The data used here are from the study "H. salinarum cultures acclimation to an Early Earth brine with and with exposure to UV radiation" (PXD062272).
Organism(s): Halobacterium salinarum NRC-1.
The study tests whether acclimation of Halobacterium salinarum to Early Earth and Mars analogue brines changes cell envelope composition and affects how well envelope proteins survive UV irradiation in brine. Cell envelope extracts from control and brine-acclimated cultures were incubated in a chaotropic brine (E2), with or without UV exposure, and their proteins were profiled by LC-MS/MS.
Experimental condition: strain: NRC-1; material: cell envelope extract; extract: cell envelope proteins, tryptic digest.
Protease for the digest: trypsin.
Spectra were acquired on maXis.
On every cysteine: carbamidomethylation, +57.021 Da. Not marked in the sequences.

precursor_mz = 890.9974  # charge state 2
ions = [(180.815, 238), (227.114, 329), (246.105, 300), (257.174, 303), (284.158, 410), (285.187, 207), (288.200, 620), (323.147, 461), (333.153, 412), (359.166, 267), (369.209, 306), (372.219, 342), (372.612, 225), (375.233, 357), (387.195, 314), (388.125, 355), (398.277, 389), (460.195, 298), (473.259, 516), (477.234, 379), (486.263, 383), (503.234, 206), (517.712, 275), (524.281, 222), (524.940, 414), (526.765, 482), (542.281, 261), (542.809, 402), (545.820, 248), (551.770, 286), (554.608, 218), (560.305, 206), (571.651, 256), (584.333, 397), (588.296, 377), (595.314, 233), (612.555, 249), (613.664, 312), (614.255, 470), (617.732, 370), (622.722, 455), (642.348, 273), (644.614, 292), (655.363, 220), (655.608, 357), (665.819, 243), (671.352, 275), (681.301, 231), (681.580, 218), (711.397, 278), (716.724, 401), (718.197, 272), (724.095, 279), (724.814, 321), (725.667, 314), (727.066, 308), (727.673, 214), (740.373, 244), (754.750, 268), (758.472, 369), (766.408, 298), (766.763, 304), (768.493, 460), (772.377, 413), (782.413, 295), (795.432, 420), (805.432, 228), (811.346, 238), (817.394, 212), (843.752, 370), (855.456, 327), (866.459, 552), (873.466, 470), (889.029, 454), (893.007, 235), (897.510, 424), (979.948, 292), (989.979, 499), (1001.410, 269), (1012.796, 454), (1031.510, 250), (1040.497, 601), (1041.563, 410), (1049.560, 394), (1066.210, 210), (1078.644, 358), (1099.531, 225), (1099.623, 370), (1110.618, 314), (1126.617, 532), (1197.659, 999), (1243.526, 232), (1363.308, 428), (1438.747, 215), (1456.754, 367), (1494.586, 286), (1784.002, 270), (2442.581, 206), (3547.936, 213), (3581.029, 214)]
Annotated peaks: [(524.28, "y(4)"), (595.31, "y(5) +A"), (795.43, "y(7) +LS"), (866.46, "y(8) +A"), (1126.62, "y(10) +FL"), (1197.66, "y(11) +A"), (584.33, "b(7)"), (655.36, "b(8) +A"), (1099.62, "b(12)"), (897.51, "b(10)-H2O")]
Peptide call: LGAASAIAFLALSAYVSR
Estimated probability: 0.90
Mods: none | Theoretical neutral mass: 1779.9883 Da | Mass error: -4.5 ppm | Intensity explained: 13% | Cleavages seen: 7 of 17 | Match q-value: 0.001 | Protein match: ZIP family metal transporter (VNG_1744H, Q9HP95) | Residues: 17-34 | Organism: Halobacterium salinarum | Residues the ladder does not order: L1-I7, F9-L10, Y15-R18